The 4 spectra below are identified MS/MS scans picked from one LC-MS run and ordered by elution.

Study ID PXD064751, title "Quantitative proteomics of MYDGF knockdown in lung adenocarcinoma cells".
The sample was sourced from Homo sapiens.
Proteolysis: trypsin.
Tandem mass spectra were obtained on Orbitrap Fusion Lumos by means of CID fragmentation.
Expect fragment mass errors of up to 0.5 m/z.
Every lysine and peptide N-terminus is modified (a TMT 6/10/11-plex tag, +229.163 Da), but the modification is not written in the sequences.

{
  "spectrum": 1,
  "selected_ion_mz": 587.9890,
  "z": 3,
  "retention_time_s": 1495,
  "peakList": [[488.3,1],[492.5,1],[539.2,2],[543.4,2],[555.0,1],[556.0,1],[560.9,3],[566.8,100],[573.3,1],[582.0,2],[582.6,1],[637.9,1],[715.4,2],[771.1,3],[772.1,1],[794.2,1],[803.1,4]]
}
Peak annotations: 715.4 (b4)
Potential peptides:
1) EELNLTANRLM[+15.9949]GR: 90%
Formula: C70[13C]4H129N22[15N]O24S
Species: Homo sapiens

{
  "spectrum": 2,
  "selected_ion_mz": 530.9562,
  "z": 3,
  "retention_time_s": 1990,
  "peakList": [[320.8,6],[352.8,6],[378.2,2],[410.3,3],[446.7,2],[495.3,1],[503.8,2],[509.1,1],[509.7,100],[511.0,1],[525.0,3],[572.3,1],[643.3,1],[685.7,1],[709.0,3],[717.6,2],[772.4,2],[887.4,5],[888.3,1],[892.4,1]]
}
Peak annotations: 352.8 (y5²⁺) | 772.4 (b5) | 887.4 (b6) | 709.0 (b10²⁺) | 525.0 (prec-H2O³⁺) | 888.3 (b6+i)
Potential peptides:
1) DNLAEDIM[+15.9949]RLR: 90%
Formula: C63[13C]4H116N19[15N]O22S
Species: Homo sapiens

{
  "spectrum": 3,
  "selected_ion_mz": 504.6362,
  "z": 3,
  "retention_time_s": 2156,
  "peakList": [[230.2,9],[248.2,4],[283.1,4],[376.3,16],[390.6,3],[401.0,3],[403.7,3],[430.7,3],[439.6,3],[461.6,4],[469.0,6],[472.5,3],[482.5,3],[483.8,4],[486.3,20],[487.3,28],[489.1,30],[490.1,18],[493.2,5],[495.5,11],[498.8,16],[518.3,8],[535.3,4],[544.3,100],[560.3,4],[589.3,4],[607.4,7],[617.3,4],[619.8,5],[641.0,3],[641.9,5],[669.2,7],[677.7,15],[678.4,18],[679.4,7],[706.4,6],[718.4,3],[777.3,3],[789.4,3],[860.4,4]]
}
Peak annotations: 535.3 (y4) | 403.7 (y7²⁺) | 560.3 (y10²⁺) | 607.4 (b3) | 706.4 (b4) | 777.3 (b5) | 489.1 (b7²⁺) | 641.0 (b9²⁺) | 518.3 (y4-NH3) | 589.3 (b3-H2O) | 678.4 (a4) | 498.8 (prec-H2O³⁺)
Potential peptides:
1) YLTVATVFRGR: 99%
Formula: C67[13C]4H115N18[15N]O17
Species: Homo sapiens

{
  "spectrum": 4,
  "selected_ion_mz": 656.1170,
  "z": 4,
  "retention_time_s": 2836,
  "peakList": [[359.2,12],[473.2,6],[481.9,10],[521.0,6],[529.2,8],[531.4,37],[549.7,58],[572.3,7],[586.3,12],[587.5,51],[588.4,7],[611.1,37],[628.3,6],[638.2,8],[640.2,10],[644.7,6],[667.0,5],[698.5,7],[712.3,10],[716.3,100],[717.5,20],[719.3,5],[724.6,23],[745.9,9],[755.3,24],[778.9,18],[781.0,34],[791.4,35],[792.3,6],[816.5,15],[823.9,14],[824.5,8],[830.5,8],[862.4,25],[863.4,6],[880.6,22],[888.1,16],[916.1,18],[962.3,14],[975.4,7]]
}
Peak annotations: 359.2 (y3) | 529.2 (y5) | 791.4 (y7) | 862.4 (y8) | 975.4 (y9) | 667.0 (y10²⁺) | 724.6 (y11²⁺) | 781.0 (y12²⁺) | 888.1 (y14²⁺) | 572.3 (b3) | 719.3 (b4) | 962.3 (b6) | 481.9 (b6²⁺) | 531.4 (b7²⁺) | 823.9 (b10²⁺) | 880.6 (b11²⁺) | 916.1 (b12²⁺) | 792.3 (y7+i) | 863.4 (y8+i)
Potential peptides:
1) NLDFQDVLDKLADM[+15.9949]GIAIR: 99%
Formula: C110[13C]8H195N27[15N]2O35S
Species: Homo sapiens